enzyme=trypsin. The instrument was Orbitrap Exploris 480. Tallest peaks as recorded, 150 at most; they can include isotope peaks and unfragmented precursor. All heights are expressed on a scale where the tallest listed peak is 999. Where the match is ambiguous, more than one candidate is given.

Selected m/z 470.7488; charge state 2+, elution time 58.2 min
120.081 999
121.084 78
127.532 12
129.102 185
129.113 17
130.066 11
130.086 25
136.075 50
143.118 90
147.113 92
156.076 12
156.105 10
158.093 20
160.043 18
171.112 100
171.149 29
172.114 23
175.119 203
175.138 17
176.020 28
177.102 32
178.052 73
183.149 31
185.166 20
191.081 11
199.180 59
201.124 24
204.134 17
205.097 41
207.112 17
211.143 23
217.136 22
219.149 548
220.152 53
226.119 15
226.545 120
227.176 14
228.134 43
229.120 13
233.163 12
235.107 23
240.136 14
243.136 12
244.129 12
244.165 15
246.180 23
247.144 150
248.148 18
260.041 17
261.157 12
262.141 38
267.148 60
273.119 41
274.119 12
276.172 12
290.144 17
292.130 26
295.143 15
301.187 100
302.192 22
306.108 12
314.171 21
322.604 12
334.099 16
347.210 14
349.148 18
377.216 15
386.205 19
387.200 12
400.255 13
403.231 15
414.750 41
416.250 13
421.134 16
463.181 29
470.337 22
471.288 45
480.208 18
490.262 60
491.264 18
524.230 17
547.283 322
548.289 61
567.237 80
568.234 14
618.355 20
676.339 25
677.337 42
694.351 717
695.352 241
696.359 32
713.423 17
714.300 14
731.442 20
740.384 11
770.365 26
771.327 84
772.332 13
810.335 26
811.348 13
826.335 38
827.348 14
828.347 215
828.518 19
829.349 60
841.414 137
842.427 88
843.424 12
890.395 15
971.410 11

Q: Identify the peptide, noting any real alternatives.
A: VFFGSIDR
Conf.: firm

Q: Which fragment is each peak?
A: 120.081 is imm F, 694.351 is y_6, 219.149 is a_2, 547.283 is y_5, 695.352 is y_6+i, 175.119 is y_1, 247.144 is b_2, 841.414 is y_7, 121.084 is imm F+i, 548.289 is y_5+i, 490.262 is y_4, 267.148 is int FF-CO, 220.152 is a_2+i, 205.097 is int FG, 273.119 is y_2-NH3, 696.359 is y_6+2i, 177.102 is int FG-CO, 292.130 is int FGS, 676.339 is y_6-H2O, 201.124 is int SI, 158.093 is y_1-NH3, 386.205 is y_3-NH3, 248.148 is b_2+i, 491.264 is y_4+i, 129.113 is imm R, 290.144 is y_2, 403.231 is y_3, 295.143 is int FF, 229.120 is int ID, 274.119 is int FGS-H2O

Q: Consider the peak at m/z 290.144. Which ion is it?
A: The peak at m/z 290.144 comes from y_2, that is, the last 2 residues (DR), charge 1+.